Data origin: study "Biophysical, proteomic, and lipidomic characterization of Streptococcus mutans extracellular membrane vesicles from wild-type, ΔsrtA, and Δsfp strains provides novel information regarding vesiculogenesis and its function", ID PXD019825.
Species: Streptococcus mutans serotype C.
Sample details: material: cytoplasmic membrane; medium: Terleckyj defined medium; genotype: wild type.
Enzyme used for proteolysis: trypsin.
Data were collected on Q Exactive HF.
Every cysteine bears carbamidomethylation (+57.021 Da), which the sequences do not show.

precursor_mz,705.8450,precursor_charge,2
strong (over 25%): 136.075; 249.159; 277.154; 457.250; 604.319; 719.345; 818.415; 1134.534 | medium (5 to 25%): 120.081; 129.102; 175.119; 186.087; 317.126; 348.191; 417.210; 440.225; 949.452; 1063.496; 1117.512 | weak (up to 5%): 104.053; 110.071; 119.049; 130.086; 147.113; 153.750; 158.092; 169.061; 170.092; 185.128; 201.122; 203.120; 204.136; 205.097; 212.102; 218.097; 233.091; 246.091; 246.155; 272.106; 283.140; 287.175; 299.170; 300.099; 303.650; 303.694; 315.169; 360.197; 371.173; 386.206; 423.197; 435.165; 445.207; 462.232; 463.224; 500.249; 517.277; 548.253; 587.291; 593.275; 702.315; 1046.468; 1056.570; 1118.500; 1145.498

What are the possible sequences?
- YIANMVDFPNAR - 0.99

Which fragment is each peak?
imm(M) = 104.053 | imm(F) = 120.081 | imm(Y) = 136.075 | y1-NH3 = 158.092 | y1 = 175.119 | internal IA = 185.128 | internal AN = 186.087 | internal PN = 212.102 | internal NM-CO = 218.097 | internal NM = 246.091 | y2 = 246.155 | a2 = 249.159 | b2 = 277.154 | internal PNA = 283.140 | internal IAN = 299.170 | internal ANM = 317.126 | b3 = 348.191 | y3 = 360.197 | y4-NH3 = 440.225 | b4-NH3 = 445.207 | y4 = 457.250 | b4 = 462.232 | y5-NH3 = 587.291 | b5 = 593.275 | y5 = 604.319 | y6-NH3 = 702.315 | y6 = 719.345 | y7 = 818.415 | y8 = 949.452 | y9-NH3 = 1046.468 | y9 = 1063.496 | y10-NH3 = 1117.512 | y10 = 1134.534